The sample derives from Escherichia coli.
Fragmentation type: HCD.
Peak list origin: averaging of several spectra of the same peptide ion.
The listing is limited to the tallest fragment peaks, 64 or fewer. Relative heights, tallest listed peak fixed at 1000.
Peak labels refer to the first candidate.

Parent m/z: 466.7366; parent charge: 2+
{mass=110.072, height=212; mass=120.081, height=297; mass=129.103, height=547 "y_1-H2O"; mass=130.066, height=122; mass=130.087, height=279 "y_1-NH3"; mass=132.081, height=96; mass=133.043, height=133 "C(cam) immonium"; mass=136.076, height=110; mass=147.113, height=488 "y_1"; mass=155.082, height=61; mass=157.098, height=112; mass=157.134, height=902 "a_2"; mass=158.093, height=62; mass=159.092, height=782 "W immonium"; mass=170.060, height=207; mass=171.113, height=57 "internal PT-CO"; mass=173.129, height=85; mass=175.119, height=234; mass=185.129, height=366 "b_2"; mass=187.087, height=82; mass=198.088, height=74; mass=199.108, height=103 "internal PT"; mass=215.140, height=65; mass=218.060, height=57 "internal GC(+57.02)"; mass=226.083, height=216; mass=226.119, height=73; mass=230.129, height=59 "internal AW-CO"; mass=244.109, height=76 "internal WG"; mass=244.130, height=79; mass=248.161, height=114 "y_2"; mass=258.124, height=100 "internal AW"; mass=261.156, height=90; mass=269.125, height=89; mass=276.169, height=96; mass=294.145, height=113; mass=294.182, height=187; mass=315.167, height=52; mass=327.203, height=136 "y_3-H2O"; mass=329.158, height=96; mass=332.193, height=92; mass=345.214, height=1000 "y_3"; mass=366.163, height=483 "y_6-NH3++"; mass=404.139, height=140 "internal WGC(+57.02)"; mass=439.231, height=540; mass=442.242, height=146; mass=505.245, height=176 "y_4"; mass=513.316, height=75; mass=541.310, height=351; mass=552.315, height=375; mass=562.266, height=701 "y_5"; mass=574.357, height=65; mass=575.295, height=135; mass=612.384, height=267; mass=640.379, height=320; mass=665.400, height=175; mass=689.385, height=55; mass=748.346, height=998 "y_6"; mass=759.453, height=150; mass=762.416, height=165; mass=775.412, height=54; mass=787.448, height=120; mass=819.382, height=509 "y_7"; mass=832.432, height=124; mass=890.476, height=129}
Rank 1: LAWGC(+57.02)PTK
Confidence: 99%
Close rivals: nothing close
Modifications: carbamidomethylation on C5 | Formula: C42H65N11O11S | Matched intensity: 57% | Protein: Putative uncharacterized protein YbcY (ybcY, P77460) | Protein positions: 7-14 | Protein's organism: Escherichia coli